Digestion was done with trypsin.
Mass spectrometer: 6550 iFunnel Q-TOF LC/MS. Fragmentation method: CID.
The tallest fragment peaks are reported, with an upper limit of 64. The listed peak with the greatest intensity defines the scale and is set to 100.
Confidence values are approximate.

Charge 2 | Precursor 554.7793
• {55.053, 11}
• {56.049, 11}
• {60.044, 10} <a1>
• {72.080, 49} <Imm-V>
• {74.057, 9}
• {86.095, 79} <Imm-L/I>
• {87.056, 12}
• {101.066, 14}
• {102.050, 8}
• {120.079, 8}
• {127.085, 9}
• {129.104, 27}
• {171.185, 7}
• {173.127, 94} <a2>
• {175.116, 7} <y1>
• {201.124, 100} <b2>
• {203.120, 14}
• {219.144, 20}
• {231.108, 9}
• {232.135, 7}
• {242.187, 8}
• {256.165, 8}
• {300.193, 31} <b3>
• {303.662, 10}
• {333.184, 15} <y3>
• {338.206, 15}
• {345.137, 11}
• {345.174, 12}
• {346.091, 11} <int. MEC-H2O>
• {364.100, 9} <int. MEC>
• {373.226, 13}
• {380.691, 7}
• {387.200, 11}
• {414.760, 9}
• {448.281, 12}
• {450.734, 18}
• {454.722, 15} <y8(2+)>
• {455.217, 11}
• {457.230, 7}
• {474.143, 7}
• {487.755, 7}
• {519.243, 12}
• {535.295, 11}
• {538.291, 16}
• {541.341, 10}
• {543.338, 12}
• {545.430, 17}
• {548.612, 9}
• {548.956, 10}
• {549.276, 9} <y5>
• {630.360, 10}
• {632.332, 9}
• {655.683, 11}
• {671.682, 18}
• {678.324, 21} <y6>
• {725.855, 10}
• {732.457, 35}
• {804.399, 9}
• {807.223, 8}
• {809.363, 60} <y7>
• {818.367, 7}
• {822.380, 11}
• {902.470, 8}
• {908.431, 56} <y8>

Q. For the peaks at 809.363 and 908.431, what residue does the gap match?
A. Measured gap 99.068 versus residue mass 99.068: a match to valine (V).

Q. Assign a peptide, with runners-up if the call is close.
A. SIVMECLSAR
Match probability: 99%

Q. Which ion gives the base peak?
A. The ion at m/z 201.124 is b2, corresponding to the first 2 residues (SI), charge 1+.

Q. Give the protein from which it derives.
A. Uncharacterized protein (L484_001701, W9R7K2, Morus notabilis), residues 261 to 270.

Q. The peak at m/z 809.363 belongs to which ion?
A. For m/z 809.363, the assignment is y7: the last 7 residues (MECLSAR), charge 1+.